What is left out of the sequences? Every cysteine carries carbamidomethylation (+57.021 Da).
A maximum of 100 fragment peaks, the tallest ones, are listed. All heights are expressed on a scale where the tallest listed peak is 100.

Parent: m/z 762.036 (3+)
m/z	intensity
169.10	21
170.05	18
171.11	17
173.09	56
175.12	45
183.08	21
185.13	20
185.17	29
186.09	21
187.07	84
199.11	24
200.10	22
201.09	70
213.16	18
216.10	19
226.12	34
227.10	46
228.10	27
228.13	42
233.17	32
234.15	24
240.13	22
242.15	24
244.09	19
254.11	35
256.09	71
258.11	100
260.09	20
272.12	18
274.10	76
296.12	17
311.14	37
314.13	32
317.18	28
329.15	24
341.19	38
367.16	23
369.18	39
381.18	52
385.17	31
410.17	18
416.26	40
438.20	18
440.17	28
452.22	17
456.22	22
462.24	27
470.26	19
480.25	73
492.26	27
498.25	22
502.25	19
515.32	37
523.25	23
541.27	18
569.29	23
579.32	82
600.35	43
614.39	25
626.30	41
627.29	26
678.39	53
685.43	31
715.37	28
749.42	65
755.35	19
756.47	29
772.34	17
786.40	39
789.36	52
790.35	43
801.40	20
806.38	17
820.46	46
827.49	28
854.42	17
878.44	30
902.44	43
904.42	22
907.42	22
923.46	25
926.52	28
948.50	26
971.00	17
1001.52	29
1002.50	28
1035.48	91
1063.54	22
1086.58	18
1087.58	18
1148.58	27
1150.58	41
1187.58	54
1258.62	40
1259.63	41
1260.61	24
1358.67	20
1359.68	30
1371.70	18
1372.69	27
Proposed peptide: EAAGEAPESALAGEVIYGNNHGK [confident, 99%]
Modifications: none
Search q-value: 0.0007
Measured neutral mass: 2283.086 Da
Residues whose order the peaks leave open: E1-A2, E5-A6, P7-A10, G13-E14, G18-N20, H21-K23
Peak identities:
258.11  AGE internal
201.09  b2
173.09  a2
1187.58  y11
789.36  y7
902.44  y8
626.30  y6
1259.63  y12 iso1
1258.62  y12
341.19  y3
311.14  b4-18
254.11  b3-18
314.13  PES internal
385.17  APES internal
878.44  y17^2
1001.52  y9
440.17  b5-18
329.15  b4
242.15  LAG internal
569.29  PESALA internal
200.10  AAG internal
498.25  PESAL internal
183.08  b2-18
1371.70  y13
272.12  b3
438.20  y4-17
772.34  y7-17
296.12  PES-18 internal

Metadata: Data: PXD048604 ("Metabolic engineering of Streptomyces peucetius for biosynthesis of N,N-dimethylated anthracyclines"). Species sampled: Streptomyces peucetius subsp. caesius. Protease for the digest: trypsin. Instrument used: Q Exactive HF. Fragmentation used: HCD.